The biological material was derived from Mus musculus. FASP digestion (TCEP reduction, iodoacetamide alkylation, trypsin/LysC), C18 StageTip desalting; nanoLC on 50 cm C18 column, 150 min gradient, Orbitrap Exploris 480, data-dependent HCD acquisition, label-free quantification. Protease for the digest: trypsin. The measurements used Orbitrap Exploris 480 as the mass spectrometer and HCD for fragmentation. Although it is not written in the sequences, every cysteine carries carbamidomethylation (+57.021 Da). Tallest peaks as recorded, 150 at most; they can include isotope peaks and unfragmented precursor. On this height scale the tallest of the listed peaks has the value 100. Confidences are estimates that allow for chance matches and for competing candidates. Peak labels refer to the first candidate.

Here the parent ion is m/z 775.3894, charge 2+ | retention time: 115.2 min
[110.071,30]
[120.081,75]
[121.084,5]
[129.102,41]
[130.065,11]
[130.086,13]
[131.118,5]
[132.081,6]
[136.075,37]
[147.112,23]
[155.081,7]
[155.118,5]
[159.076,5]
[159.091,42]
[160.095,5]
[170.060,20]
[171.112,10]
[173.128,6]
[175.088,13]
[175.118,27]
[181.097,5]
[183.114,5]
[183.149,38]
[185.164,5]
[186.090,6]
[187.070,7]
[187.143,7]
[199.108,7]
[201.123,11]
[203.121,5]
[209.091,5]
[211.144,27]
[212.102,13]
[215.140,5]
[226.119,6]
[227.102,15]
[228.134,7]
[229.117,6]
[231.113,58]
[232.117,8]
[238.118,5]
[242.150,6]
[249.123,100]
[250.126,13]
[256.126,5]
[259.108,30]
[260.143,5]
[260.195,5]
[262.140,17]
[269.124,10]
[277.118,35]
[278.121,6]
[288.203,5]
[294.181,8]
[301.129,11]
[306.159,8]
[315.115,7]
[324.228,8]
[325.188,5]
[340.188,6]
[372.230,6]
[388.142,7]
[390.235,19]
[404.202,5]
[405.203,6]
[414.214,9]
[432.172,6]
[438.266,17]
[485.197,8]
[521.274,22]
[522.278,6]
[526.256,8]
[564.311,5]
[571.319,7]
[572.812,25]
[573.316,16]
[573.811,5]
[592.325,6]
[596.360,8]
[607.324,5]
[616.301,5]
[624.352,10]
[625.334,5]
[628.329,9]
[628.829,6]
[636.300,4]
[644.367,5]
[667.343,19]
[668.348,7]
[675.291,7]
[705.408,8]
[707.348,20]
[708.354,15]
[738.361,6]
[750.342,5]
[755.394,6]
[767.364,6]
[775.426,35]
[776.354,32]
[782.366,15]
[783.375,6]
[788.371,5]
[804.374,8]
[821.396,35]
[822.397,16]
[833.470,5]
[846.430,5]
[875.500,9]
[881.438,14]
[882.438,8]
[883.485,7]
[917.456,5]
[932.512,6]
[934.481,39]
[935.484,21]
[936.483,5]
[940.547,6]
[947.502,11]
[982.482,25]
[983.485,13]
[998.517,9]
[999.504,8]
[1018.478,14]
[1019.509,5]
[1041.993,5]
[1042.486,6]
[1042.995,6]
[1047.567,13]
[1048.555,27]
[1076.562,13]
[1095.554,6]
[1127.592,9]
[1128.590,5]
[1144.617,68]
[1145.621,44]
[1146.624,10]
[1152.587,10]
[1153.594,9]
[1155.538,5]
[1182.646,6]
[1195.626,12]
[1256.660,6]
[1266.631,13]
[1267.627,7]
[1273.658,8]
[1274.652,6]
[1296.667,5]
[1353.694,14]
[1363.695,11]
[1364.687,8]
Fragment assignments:
147.112	y1
262.140	y2
390.235	y3
521.274	y4
707.348	y5
821.396	y6
934.481	y7
1047.567	y8
1144.617	y9
572.812	y9++
1273.658	y10
277.118	b2
616.301	b5
129.102	y1-H2O
130.086	y1-NH3
804.374	y6-NH3
917.456	y7-NH3
1127.592	y9-NH3
628.329	y10-H2O++
259.108	b2-H2O
485.197	b4-H2O
249.123	a2
183.149	internal-PL-CO
199.108	internal-EP-CO
209.091	internal-EP-H2O
211.144	internal-PL
227.102	internal-EP
228.134	internal-LN
260.143	internal-MK
301.129	internal-NW
324.228	internal-PLL
340.188	internal-EPL
414.214	internal-LNW
432.172	internal-NWM
624.352	internal-PLLNW
755.394	internal-PLLNWM
120.081	imm F
159.091	imm W
121.084	imm F M+1
160.095	imm W M+1
250.126	a2 M+1
278.121	b2 M+1
522.278	y4 M+1
573.316	y9++ M+1
628.829	y10-H2O++ M+1
708.354	y5 M+1
822.397	y6 M+1
935.484	y7 M+1
936.483	y7 M+2
1128.590	y9-NH3 M+1
1145.621	y9 M+1
1146.624	y9 M+2
1274.652	y10 M+1
Leading candidate: EFEPLLNWMKDK
Reliability: 0.99
Mods: none
Calculated mass: 1548.7647 Da
Precursor mass error: -0.3 ppm
Matched intensity: 51%
Source protein: Endoplasmin (Hsp90b1, P08113)
Protein positions: 614-625